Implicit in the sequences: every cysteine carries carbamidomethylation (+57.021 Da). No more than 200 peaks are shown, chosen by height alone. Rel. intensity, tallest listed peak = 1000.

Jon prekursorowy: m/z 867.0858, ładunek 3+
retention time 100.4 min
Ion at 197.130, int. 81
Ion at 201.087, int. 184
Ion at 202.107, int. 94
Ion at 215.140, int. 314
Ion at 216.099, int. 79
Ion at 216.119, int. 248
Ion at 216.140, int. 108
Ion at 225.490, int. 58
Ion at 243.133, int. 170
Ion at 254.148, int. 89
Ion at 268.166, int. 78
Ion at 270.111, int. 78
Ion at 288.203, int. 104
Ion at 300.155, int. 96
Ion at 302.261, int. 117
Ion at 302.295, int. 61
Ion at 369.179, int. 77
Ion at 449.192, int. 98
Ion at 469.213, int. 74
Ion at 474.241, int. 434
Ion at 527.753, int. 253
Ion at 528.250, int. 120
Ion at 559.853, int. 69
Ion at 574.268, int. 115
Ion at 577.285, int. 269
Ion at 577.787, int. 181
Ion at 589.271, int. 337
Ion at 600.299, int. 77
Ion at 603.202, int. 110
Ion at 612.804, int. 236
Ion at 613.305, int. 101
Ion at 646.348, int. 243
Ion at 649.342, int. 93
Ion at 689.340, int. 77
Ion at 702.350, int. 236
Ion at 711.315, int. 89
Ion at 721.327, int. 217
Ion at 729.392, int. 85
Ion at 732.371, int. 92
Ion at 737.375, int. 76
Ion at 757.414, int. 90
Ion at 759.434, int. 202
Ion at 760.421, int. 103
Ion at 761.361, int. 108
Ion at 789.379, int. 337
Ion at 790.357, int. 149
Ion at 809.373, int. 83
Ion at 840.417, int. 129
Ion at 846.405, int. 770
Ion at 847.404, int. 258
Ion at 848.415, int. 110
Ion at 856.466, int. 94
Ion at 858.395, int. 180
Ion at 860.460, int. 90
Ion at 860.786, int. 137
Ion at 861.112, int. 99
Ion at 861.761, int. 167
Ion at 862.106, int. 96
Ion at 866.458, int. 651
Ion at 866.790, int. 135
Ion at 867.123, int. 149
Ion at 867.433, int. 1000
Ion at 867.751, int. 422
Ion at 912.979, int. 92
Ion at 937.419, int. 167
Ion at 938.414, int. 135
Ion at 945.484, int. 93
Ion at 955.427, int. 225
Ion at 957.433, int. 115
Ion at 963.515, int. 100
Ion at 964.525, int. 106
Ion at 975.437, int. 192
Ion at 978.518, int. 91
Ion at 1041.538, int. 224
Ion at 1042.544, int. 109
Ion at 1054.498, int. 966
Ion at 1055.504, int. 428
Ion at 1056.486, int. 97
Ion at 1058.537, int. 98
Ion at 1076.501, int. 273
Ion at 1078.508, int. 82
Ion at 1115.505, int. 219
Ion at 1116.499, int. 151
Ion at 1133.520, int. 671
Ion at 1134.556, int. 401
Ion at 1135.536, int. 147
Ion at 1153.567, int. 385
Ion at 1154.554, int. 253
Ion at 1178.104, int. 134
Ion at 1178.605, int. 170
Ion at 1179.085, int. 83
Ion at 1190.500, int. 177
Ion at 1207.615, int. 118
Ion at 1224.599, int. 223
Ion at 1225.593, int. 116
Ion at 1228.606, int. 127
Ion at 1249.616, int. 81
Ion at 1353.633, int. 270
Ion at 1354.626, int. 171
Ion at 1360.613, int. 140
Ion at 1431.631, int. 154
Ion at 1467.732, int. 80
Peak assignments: 474.241: y4 | 589.271: y5 +D | 702.350: y6 +I | 789.379: y7 +S | 846.405: y8 +G | 975.437: y9 +E | 1076.501: y10 +T | 1133.520: y11 +G | 574.268: b5 | 721.327: b6 +F | 955.427: b8 +SF | 1054.498: b9 +V | 527.753: b9^2+ | 1153.567: b10 +V | 577.285: b10^2+ | 1224.599: b11 +A | 612.804: b11^2+ | 1353.633: b12 +E | 957.433: y9-18 | 1115.505: y11-18 | 1228.606: y12-18 | 790.357: b7-18 | 937.419: b8-18 | 469.213: b8-18^2+ | 201.087: internal-AE | 215.140: internal-EL-28 | 243.133: internal-EL | 300.155: internal-VAE | 528.250: b9^2+ isotope | 577.787: b10^2+ isotope | 613.305: b11^2+ isotope | 847.404: y8 isotope | 848.415: y8 2nd isotope | 938.414: b8-18 isotope | 1055.504: b9 isotope | 1116.499: y11-18 isotope | 1225.593: b11 isotope | 1354.626: b12 isotope
Candidate: [Gln->pyro-Glu]-QPEHVFSFVVAELGTEGSIDGNQR
Reliability: 0.99
Alternative assignments: none
Monoisotopic mass: 2598.2350 Da | Error: +0.2 ppm | Explained intensity: 51% | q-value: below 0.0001 | Protein match: Eukaryotic initiation factor 2 beta subunit (EIF2beta, D7G233) | Organism: Ectocarpus siliculosus | Order taken from the database: Q1-V5, S7-F8, G21-R24

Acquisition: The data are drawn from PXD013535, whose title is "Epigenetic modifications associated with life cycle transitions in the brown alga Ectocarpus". Sample from Ectocarpus siliculosus. Sample details: strain: Ec32; material: histones from isolated nuclei; extract: acid-extracted histones, SDS-PAGE gel band, protease digest. Proteins were subjected to digestion with trypsin. Spectra were recorded on Q Exactive HF-X using HCD fragmentation.